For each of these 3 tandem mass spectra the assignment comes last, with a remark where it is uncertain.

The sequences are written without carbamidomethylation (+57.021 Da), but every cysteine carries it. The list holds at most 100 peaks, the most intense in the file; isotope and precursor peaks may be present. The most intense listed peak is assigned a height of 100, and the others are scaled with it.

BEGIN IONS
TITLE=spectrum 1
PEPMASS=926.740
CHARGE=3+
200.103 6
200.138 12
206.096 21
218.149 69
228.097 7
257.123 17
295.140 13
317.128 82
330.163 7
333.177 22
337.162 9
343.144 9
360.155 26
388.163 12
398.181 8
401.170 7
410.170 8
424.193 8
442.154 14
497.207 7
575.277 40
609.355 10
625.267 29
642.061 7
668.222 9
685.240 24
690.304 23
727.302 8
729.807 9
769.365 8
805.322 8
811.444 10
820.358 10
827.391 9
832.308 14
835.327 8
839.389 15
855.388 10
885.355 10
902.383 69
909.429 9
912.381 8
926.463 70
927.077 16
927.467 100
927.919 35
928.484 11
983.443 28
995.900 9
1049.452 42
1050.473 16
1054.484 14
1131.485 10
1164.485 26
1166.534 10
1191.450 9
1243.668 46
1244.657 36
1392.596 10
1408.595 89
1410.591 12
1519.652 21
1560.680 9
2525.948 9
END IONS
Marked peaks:
218.149,y2
333.177,y3
575.277,y5
690.304,y6
902.383,y8
1049.452,y9
1164.485,y10
1408.595,y12
317.128,b3
388.163,b4
200.138,y2-H2O
885.355,y8-NH3
200.103,QA internal
257.123,GQA internal
337.162,HAQ internal
360.155,PFD internal
410.170,FDF internal
424.193,SHAQ internal
442.154,PDDN internal
685.240,PDDNQN[+0.9840] internal
Proposed sequence: MGQAGSTISNSHAQPFDFPDDNQN[+0.9840]AK, probability 90%
Bonds covered: 10 of 25

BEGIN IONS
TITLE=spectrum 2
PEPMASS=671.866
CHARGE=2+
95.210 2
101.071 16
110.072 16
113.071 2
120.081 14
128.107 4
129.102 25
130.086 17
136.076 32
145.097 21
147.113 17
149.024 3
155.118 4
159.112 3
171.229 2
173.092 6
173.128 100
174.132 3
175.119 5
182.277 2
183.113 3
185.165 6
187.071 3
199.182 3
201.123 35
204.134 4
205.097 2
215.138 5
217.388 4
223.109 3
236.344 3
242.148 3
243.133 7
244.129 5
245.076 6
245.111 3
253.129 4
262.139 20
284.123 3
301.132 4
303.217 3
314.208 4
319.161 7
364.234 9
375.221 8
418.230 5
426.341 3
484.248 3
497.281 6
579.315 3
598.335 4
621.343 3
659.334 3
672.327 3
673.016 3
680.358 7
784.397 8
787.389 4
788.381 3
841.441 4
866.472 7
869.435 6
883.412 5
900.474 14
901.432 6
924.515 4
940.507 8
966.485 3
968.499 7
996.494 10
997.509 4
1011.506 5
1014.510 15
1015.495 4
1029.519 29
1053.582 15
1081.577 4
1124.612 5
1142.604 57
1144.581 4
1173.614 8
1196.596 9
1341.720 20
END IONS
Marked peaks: -
Proposed sequence: no reliable match

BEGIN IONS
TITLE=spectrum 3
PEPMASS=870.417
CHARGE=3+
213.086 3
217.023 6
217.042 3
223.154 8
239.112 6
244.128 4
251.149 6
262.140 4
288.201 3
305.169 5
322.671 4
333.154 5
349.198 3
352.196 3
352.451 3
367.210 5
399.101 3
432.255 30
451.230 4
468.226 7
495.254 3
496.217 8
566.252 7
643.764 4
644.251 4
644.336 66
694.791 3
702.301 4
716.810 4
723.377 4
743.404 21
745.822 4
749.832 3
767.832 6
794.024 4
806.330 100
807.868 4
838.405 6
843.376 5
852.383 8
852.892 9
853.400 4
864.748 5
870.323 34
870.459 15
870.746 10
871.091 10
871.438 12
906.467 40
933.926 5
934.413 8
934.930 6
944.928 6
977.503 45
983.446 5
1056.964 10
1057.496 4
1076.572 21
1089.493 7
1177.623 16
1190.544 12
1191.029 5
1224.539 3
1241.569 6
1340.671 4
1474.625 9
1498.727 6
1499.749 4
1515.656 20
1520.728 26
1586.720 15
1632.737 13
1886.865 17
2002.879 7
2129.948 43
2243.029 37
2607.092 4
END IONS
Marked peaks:
432.255,y4
644.336,y6
322.671,y6(2+)
743.404,y7
906.467,y8
977.503,y9
1076.572,y10
1177.623,y11
1340.671,y12
1886.865,y17
2129.948,y19
2243.029,y20
1190.544,y21(2+)
367.210,b3
723.377,b6
716.810,b12(2+)
1632.737,b14
852.383,b15(2+)
933.926,b16(2+)
983.446,b17(2+)
1089.493,b19(2+)
934.930,y17-H2O(2+)
1056.964,y19-NH3(2+)
349.198,b3-H2O
1515.656,b13-H2O
807.868,b14-H2O(2+)
843.376,b15-H2O(2+)
864.748,precursor-NH3(3+)
213.086,PD internal
223.154,HI-CO internal
239.112,TH internal
251.149,HI internal
352.196,THI internal
852.892,b15(2+) 13C
853.400,b15(2+) 13C2
Proposed sequence: KTHIQDNHDGTYTVAYVPDVTGR plus a sodium ion in place of a proton (+21.982 Da), site not determined, probability 90%

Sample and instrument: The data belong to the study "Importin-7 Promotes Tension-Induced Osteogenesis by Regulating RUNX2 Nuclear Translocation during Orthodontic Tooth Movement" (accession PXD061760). Source species: Rattus norvegicus. The study asks how the nuclear transport receptor importin-7 (IPO7) promotes tension-induced osteogenesis during orthodontic tooth movement. Rat bone marrow mesenchymal stem cells (BMSCs) under cyclic tensile strain were lysed, IPO7 was immunoprecipitated with an IgG control, and the co-precipitated proteins were identified by LC-MS/MS. Recorded for this sample: material: bone marrow mesenchymal stem cells (lysate); pull-down: IgG control; extract: immunoprecipitate. The digesting enzyme was trypsin. Instrument used: Q Exactive. Processing: isotope clusters collapsed and converted to charge 1; other peaks left as measured.